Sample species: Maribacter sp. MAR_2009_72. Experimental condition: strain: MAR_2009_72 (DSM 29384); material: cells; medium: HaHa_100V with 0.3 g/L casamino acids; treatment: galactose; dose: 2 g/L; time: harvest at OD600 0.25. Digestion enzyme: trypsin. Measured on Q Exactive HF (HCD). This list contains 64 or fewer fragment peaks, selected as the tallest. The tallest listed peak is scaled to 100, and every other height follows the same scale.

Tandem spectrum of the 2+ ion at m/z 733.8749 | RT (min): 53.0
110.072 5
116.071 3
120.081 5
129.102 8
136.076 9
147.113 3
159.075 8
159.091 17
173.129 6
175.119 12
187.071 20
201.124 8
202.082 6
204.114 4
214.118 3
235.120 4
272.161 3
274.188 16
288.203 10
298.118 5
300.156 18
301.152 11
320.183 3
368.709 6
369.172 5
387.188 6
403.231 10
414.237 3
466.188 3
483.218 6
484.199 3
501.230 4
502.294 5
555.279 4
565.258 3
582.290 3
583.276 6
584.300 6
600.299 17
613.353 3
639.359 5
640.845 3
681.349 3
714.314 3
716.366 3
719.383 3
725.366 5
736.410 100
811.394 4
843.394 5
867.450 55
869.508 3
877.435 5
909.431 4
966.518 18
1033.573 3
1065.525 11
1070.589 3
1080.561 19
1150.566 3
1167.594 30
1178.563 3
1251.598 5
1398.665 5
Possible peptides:
1. DALSNVMPHVEVR	confident
Chemical formula: C62H103N19O20S
Monoisotopic mass: 1465.7347 Da
Intensity explained: 73%
Fragment matches:
mz,ion
110.072,immonium H
159.075,a2
175.119,y1
187.071,b2
202.082,int SN
214.118,int NV
235.120,int PH
272.161,a3
274.188,y2
300.156,b3
301.152,int SNV
368.709,y6^2
387.188,b4
403.231,y3
414.237,int LSNV
483.218,b5-H2O
484.199,b5-NH3
501.230,b5
502.294,y4
582.290,b6-H2O
583.276,b6-NH3
584.300,y10^2
600.299,b6
639.359,y5
640.845,y11^2
714.314,b7-NH3
719.383,y6-NH3
725.366,prec-NH3^2
736.410,y6
867.450,y7
966.518,y8
1080.561,y9
1150.566,y10-NH3
1167.594,y10
Probably co-isolated: ISEGGNSGVFWGVNEDEKFK [z=3] - y1 147.113, b2 201.124, y7 909.431, y9 1065.525, y10 1251.598, y11 1398.665